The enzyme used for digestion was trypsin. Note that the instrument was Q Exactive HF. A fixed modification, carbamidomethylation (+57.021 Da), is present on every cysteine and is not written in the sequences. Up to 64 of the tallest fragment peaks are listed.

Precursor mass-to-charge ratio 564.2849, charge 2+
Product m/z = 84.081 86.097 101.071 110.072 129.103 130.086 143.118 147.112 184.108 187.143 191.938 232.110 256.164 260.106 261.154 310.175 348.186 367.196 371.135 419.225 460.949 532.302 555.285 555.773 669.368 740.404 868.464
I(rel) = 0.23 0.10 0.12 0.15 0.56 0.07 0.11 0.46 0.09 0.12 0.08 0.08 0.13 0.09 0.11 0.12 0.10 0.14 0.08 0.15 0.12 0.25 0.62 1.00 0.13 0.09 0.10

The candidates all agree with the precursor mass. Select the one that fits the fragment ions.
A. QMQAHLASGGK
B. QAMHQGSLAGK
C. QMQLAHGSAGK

Pick A, QMQAHLASGGK. How many b and y ions does each candidate match? 8 for A, 2 for B and 5 for C.

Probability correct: 99%
Fragment assignments: precursor-NH3(2+) = 555.773, precursor-H2O(2+) = 555.285, y1-H2O = 129.103, y1 = 147.112, immonium K-NH3 = 84.081, y5 = 419.225, immonium H = 110.072, y7 = 669.368, a1 = 101.071, y3 = 261.154, y9 = 868.464, y4 = 348.186, immonium L/I = 86.097, b2 = 260.106, y8 = 740.404, b3-NH3 = 371.135, a2 = 232.110, y1-NH3 = 130.086